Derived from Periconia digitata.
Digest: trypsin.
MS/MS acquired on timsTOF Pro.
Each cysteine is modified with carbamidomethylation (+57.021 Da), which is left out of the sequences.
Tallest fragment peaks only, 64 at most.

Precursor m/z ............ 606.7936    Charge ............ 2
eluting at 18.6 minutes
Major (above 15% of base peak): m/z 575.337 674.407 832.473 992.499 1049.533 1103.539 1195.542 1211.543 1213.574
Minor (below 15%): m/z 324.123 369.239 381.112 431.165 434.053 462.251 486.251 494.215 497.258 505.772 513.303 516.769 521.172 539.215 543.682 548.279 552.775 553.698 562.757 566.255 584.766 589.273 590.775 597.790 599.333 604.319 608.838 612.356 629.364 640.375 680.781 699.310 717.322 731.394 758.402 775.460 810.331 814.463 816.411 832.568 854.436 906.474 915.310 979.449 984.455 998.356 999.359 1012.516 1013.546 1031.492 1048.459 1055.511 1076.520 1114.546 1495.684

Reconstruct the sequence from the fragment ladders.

The precursor m/z of 606.7936 at charge 2+ translates to a neutral mass of 1211.573 Da.

y ladder, starting at 19.018 for water plus a proton, read from the C-terminus:
y? 462.251: +443.233 = a stretch that the mass alone does not identify
y? 575.337: +113.086 = L/I
y? 674.407: +99.070 = V
y? 775.460: +101.053 = T
y? 832.473: +57.013 = G
y? 992.499: +160.026 = C(+57.02)
y? 1049.533: +57.034 = G
From the last y ion up to MH+: 163.05 = Y

Result: YGCGTVL[443.233], incomplete where a mass is shown. L stands for leucine or isoleucine, which have the same mass.

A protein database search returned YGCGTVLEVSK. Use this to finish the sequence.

443.233: EVSK, 443.238 by calculation
Calculated mass 1211.586 Da; observed 1211.573 Da.

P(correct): 0.99
Interpreted peaks: 462.25 -> y4 | 521.17 -> b5-H2O | 575.34 -> y5 | 597.79 -> prec-H2O²⁺ | 674.41 -> y6 | 775.46 -> y7 | 814.46 -> y8-H2O | 832.47 -> y8 | 979.45 -> b9 | 992.50 -> y9 | 1048.46 -> b10-H2O | 1049.53 -> y10